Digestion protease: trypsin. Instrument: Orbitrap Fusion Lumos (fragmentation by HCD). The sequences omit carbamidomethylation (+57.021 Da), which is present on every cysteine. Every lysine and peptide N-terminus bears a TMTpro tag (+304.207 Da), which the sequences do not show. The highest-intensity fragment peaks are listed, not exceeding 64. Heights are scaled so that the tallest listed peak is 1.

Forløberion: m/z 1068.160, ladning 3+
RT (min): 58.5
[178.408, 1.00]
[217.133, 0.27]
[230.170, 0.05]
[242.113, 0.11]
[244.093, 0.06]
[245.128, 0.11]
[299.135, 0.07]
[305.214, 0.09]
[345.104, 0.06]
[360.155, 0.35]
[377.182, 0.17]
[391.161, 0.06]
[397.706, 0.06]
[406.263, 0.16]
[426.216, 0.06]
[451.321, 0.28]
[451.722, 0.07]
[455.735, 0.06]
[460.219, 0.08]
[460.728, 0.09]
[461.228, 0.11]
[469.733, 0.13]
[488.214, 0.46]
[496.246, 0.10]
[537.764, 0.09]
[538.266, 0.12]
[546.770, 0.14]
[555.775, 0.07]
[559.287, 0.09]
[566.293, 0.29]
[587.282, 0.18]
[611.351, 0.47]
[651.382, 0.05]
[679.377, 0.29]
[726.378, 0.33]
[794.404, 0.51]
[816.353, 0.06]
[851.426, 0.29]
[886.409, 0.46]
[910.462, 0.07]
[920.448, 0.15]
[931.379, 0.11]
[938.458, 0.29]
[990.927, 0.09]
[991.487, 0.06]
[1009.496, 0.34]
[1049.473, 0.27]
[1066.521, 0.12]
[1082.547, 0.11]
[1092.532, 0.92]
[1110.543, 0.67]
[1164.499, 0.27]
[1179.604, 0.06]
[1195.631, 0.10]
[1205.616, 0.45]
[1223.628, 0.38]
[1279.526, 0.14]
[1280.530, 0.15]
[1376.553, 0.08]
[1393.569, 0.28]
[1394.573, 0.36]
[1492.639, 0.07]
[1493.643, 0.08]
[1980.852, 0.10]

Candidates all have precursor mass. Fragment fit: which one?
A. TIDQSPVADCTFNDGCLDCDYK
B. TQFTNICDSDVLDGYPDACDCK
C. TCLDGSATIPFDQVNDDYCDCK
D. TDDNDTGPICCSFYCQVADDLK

The answer is TCLDGSATIPFDQVNDDYCDCK, option C.

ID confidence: 0.99
Labelled peaks: 451.32 is y1 | 611.35 is y2 | 726.38 is y3 | 886.41 is y4 | 1049.47 is y5 | 1164.50 is y6 | 1279.53 is y7 | 1393.57 is y8 | 1492.64 is y9 | 406.26 is b1 | 566.29 is b2 | 679.38 is b3 | 794.40 is b4 | 851.43 is b5 | 938.46 is b6 | 1009.50 is b7 | 1110.54 is b8 | 1223.63 is b9 | 1376.55 is y8-NH3 | 920.45 is b6-H2O | 991.49 is b7-H2O | 1092.53 is b8-H2O | 1205.62 is b9-H2O | 651.38 is a3 | 910.46 is a6 | 1082.55 is a8 | 1195.63 is a9 | 217.13 is internal PF-CO | 244.09 is internal DQ | 245.13 is internal PF | 345.10 is internal NDD | 360.16 is internal PFD | 391.16 is internal FDQ | 488.21 is internal PFDQ | 587.28 is internal PFDQV | 305.21 is whole tag | 1280.53 is y7 isotope | 1394.57 is y8 isotope | 1493.64 is y9 isotope